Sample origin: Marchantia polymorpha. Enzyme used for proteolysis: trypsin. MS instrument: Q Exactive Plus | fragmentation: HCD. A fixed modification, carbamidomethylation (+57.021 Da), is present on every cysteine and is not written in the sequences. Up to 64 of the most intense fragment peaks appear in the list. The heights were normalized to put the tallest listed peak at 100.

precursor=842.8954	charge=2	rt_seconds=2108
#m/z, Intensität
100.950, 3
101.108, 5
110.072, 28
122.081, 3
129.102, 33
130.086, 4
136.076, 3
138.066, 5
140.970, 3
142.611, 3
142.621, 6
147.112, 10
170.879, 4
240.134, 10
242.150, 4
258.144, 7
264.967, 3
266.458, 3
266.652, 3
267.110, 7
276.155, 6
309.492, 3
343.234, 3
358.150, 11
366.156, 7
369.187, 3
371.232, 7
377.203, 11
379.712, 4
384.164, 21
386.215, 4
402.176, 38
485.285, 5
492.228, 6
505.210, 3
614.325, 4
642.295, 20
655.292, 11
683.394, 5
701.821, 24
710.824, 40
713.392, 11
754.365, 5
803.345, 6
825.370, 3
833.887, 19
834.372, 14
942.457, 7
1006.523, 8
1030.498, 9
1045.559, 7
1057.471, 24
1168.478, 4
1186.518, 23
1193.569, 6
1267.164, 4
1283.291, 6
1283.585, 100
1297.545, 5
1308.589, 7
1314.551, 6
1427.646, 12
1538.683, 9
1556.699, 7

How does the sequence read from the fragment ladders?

The neutral mass calculated from the precursor m/z 842.8954 and charge 2+ is 1683.776 Da.

y ladder from the C-terminus, baseline water + proton = 19.018:
y1 147.112: +128.094 = K
y2 276.155: +129.043 = E
y3 377.203: +101.048 = T
y4 492.228: +115.025 = D
y5 655.292: +163.064 = Y
y6 754.365: +99.073 = V
y(n) 1057.471: +303.106 = unidentified residues
y(n) 1186.518: +129.047 = E
y(n) 1427.646: +241.128 = a gap consistent with L/I + Q
y(n) 1556.699: +129.053 = E
Whole peptide (MH+) minus the last y ion: 128.08 = K

Reading from the N-terminal end, the b series starts at a proton (1.007):
b2 258.144: +257.137 = a gap consistent with E + K, or R + T
b3 371.232: +113.088 = L/I
b(n) 1030.498: +659.266 = unidentified residues
b(n) 1193.569: +163.071 = Y
b(n) 1308.589: +115.020 = D
b(n) 1538.683: +230.094 = a gap consistent with E + T, or M + V
Remainder from the last b ion to MH+ minus water: 128.09 = K

Between the cleavages of b 371.232 and y 1186.518, by the precursor mass: 128.04 = Q

These steps get as far as KELQE{303.106}VYDTEK, leaving the gaps open. L stands for leucine or isoleucine, which have the same mass.

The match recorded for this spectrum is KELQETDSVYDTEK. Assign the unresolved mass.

303.106 = TDS (calculated 303.107)
Its calculated mass is 1683.784 Da, and the precursor gives 1683.776.

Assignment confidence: 99%
Assignments: 147.112 y1, 276.155 y2, 377.203 y3, 492.228 y4, 655.292 y5, 754.365 y6, 1057.471 y9, 1186.518 y10, 1314.551 y11, 1427.646 y12, 1556.699 y13, 258.144 b2, 371.232 b3, 1030.498 b9, 1193.569 b10, 1308.589 b11, 1538.683 b13, 129.102 y1-18, 130.086 y1-17, 1168.478 y10-18, 1297.545 y11-17, 240.134 b2-18, 101.108 a1, 343.234 a3, 833.887 prec-18^2, 834.372 prec-17^2, 136.076 imm. Y
Another precursor seems to contribute: YTHPEDNDVEVNPR/2 at m/z 842.88, with 386.215 y3, 402.176 b3, 485.285 y4, 614.325 y5, 713.392 y6, 942.457 y8, 1283.585 y11